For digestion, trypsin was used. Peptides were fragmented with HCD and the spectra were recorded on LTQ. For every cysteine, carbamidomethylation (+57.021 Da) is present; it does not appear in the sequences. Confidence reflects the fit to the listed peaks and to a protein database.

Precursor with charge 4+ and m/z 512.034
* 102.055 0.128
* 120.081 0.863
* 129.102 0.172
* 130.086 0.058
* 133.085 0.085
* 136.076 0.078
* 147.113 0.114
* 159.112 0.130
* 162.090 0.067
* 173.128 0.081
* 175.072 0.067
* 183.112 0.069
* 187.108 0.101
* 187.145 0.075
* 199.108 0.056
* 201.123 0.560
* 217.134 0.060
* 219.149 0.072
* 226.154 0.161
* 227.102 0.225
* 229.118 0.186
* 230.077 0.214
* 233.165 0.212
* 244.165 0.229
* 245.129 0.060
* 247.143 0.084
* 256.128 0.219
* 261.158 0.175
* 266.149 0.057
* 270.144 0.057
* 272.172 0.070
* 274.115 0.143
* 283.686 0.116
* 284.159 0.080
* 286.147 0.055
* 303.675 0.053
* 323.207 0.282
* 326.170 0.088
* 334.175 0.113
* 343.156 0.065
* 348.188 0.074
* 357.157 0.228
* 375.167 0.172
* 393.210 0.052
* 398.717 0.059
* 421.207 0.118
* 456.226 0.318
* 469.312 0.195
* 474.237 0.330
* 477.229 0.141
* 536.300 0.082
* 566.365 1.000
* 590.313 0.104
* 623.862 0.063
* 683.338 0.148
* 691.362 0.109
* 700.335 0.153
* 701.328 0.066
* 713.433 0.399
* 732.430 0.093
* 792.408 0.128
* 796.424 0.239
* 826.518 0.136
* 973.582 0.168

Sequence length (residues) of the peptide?
The peptide has 18 residues.

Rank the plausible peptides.
1) ICTVPEVSSVFIFPPKPK, probability 0.99

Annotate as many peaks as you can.
imm. E = 102.055; imm. F = 120.081; y1-H2O+ = 129.102; y1-NH3+ = 130.086; y1+ = 147.113; int VS-CO = 159.112; int TV-CO = 173.128; int SS = 175.072; int TV-H2O = 183.112; int VS = 187.108; int PE-CO = 199.108; int TV = 201.123; int FP-CO = 217.134; int VF-CO = 219.149; y2-H2O+ = 226.154; int PE = 227.102; int EV = 229.118; int FI-CO = 233.165; y2+ = 244.165; int FP = 245.129; int VF = 247.143; int FI = 261.158; y5++ = 283.686; int PPK = 323.207; int VPE = 326.170; int SVF = 334.175; b3-H2O+ = 357.157; b3+ = 375.167; int SSVF = 421.207; b4-H2O+ = 456.226; y4+ = 469.312; b4+ = 474.237; y5+ = 566.365; y11++ = 623.862; b6+ = 700.335; y6+ = 713.433; y7+ = 826.518; y8+ = 973.582

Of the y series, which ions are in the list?
y1, y2, y4, y5, y6, y7, y8 and y11.

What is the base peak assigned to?
That's y5+ at m/z 566.365, in other words the last 5 residues (PPKPK), charge 1+.

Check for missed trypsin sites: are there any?
It has none.

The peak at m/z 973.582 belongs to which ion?
You are looking at y8+ at m/z 973.582, which corresponds to the last 8 residues (FIFPPKPK), charge 1+.